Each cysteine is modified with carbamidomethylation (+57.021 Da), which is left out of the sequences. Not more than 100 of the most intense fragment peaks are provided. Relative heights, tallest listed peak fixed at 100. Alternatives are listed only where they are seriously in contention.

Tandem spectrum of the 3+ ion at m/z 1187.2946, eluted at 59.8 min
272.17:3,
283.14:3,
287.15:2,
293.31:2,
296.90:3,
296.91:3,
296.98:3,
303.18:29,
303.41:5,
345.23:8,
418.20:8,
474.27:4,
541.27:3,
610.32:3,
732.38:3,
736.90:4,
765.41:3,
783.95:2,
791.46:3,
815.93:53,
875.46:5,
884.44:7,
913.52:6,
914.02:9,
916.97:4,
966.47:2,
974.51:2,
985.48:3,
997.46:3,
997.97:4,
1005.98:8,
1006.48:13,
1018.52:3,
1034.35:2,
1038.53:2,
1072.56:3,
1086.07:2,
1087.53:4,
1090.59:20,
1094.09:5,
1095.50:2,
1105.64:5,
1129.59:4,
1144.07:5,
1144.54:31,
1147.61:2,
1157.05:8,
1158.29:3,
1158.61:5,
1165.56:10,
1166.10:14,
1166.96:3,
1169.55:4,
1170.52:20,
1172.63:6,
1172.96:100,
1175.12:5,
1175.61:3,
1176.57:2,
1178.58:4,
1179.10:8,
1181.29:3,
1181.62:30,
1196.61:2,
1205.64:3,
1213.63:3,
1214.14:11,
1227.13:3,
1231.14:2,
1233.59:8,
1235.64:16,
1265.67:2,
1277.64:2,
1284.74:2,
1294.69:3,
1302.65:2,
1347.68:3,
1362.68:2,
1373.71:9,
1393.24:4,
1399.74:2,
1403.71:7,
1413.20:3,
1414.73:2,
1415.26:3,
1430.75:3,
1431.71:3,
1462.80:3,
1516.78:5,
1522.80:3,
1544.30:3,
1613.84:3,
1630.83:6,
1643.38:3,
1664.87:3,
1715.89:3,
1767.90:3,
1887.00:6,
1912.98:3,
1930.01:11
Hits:
1) SGAVFRNPVK[+43.0058]TLAITESDTRPADVAFVAELEGR: speculative, 35%
2) another sequence or form: fair, 65%
Peaks accounted for: y4 at 474.27, y10 at 1090.59, y13 at 1373.71, y14^2 at 765.41, y15^2 at 815.93, y17^2 at 916.97, y23^2 at 1231.14, y26^2 at 1414.73, b7 at 732.38, b18 at 1930.01, b20^2 at 1094.09, b23^2 at 1235.64, b31^2 at 1664.87, y9-NH3 at 974.51, y15-NH3 at 1613.84, b18-NH3 at 1912.98, b23-NH3^2 at 1227.13, precursor-H2O^3 at 1181.29, precursor-NH3^3 at 1181.62

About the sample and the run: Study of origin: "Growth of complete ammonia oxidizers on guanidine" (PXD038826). Sampled organism(s): Candidatus Nitrospira inopinata. Protease for the digest: trypsin. Spectra were recorded on Q Exactive HF using HCD fragmentation.